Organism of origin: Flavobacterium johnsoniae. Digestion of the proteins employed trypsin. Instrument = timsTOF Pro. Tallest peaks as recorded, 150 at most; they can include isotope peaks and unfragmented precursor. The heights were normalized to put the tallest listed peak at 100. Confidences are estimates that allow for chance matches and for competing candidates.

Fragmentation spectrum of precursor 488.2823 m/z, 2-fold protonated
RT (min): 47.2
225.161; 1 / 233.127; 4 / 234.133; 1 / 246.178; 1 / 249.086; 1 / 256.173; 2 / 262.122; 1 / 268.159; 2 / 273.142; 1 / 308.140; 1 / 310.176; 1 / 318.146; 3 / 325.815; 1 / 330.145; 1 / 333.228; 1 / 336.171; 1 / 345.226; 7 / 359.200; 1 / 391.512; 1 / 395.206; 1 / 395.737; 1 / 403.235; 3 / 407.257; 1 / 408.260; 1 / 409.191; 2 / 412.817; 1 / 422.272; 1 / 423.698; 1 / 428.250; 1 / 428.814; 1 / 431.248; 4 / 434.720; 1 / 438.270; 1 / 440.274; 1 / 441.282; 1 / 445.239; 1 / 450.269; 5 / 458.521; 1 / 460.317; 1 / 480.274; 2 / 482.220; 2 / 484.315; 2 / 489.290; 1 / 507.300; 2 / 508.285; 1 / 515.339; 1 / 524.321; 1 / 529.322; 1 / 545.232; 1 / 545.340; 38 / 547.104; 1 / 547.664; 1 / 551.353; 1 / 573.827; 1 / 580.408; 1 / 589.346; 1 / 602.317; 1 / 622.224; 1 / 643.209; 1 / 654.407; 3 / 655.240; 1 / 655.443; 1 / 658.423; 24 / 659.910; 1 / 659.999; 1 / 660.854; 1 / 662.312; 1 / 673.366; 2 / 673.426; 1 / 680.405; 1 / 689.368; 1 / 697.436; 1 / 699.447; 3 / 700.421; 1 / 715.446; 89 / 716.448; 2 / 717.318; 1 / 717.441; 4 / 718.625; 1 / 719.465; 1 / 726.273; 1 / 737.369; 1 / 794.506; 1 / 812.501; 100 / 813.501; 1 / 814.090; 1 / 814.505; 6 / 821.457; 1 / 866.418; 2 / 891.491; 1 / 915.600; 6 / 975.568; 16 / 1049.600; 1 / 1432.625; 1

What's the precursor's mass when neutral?
(m/z − 1.00728) × 2 = 974.550 Da.

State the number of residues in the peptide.
9 residues long.

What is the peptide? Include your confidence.
YPGLSLGLR
Probability correct: 0.99
Alternative assignments: none found

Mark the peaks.
233.127 [a2]; 234.133 [a2 isotope]; 318.146 [b3]; 345.226 [y3]; 545.340 [y5]; 658.423 [y6]; 697.436 [y7-H2O]; 715.446 [y7]; 716.448 [y7 isotope]; 812.501 [y8]; 813.501 [y8 isotope]; 975.568 [parent]

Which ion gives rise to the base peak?
m/z 812.501 corresponds to y8, i.e. the last 8 residues (PGLSLGLR), charge 1+.

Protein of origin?
Outer membrane protein beta-barrel domain-containing protein (SAMN05444388_10882, A0A1M5RBA5), residues 115 to 123 (other genes whose proteins hold it: 1).

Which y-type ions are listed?
y3, y5, y6, y7 and y8.

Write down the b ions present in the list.
b3.